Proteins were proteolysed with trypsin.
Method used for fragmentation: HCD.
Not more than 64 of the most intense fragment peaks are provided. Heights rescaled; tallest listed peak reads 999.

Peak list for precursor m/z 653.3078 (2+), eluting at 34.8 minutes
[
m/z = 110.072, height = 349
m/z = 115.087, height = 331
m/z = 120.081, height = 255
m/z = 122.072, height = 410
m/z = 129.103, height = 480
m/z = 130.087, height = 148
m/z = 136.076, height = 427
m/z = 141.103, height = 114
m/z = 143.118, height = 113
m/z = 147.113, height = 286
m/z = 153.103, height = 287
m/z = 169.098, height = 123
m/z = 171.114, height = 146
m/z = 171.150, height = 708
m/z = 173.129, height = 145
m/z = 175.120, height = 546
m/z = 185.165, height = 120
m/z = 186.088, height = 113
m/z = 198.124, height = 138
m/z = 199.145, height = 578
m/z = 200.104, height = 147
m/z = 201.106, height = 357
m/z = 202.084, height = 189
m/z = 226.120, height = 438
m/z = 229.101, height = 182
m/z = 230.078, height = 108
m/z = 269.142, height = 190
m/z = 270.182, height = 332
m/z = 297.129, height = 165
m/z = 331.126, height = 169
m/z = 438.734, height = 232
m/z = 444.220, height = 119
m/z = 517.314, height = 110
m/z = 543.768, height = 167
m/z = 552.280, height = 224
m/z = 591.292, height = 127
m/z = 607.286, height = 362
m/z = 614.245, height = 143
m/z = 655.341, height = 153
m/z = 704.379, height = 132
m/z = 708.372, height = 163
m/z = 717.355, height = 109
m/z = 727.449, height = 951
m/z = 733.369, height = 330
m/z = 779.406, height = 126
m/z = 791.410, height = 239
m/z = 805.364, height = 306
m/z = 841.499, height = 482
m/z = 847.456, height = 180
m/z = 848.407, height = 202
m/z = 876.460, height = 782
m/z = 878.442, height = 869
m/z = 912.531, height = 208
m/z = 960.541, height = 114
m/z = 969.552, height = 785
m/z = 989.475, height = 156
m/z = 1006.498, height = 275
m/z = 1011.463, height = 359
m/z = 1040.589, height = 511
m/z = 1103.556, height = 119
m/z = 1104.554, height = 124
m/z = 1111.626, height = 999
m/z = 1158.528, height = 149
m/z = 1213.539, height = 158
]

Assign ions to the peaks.
175.120: y1
543.768: y9-NH3++
552.280: y9++
591.292: y4
704.379: y5
791.410: y6
878.442: y7
989.475: y8-NH3
1006.498: y8
1103.556: y9
1104.554: y9 M+1

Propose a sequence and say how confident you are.
1. SDPQSSLETWR [0.99]

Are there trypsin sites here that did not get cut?
None present.

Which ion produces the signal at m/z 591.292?
Ion: y4. m/z: 591.292. Corresponds to the last 4 residues (ETWR), charge 1+.

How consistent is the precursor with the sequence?
The computed m/z is 653.3071; the error is therefore +1.0 ppm.